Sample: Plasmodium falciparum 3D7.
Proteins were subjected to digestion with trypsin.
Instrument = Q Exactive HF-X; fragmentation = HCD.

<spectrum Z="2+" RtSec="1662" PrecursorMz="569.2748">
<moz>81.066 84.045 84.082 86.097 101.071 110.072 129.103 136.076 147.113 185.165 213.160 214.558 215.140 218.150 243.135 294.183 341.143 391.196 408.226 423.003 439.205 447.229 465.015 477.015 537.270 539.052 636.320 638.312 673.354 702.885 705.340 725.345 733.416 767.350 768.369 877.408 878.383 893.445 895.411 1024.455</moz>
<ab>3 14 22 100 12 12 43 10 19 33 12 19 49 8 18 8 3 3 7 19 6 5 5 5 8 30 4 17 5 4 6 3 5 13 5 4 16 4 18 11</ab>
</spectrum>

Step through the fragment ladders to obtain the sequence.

The precursor's neutral mass is 1136.535 Da, given m/z 569.2748 and charge 2+.

From a start of water plus a proton (19.018), the y ions read from the C-terminal end:
y1 147.113: +128.095 = K
y2 294.183: +147.070 = F
y3 408.226: +114.043 = N
y4 537.270: +129.044 = E
y5 638.312: +101.042 = T
y6 767.350: +129.038 = E
y7 895.411: +128.061 = Q
y8 1024.455: +129.044 = E
Last y -> MH+ (whole peptide): 113.09 = L/I

Spectrum assigned to IEQETENFK (calc. 1136.535 Da). Telling L from I takes more than these masses.

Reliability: 0.99
Fragment ions: {"imm(E-H2O)": 84.05, "imm(K-NH3)": 84.08, "imm(L/I)": 86.10, "imm(Q)": 101.07, "y1-H2O": 129.10, "y1": 147.11, "a2": 215.14, "b2": 243.14, "y2": 294.18, "y3-NH3": 391.20, "y3": 408.23, "y7-H2O++": 439.21, "y4": 537.27, "y5": 638.31, "y6": 767.35, "y7-H2O": 877.41, "y7-NH3": 878.38, "y7": 895.41, "y8": 1024.46}